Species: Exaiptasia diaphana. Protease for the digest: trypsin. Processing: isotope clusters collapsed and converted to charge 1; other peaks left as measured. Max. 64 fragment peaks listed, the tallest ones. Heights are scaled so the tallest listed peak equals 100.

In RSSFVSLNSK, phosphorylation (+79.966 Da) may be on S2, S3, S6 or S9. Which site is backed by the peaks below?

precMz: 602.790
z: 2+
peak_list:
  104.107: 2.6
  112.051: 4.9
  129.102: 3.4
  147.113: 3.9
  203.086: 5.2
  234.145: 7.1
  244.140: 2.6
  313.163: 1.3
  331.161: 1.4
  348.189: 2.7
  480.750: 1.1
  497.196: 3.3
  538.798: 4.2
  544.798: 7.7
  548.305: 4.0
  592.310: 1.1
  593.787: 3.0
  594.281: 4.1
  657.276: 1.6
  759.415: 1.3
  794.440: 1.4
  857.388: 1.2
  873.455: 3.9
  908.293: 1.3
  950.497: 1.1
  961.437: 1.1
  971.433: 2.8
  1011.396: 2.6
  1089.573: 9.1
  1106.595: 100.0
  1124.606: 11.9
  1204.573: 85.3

Checked against b2 at 244.140 and y8 at 961.437: S3 fits, no fit for S2. For y5 at 548.305, b5 at 657.276 and y7 at 794.440, S3 gives a match and placement on S6 gives none. The evidence from y2 at 234.145, y5 at 548.305 and b8 at 971.433 fits S3 and not S9. Result: site S3, RSS(ph)FVSLNSK.

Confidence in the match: strong
Annotation: y1-H2O = 129.102; y1 = 147.113; y2 = 234.145; b2 = 244.140; b3-H3PO4 = 313.163; y3-NH3 = 331.161; y3 = 348.189; b9-H3PO4²⁺ = 480.750; y5 = 548.305; prec-H2O²⁺ = 593.787; prec-NH3²⁺ = 594.281; b5 = 657.276; b7-H3PO4 = 759.415; y7 = 794.440; b7 = 857.388; b8-H3PO4 = 873.455; y9-H3PO4 = 950.497; y8 = 961.437; b8 = 971.433; prec = 1204.573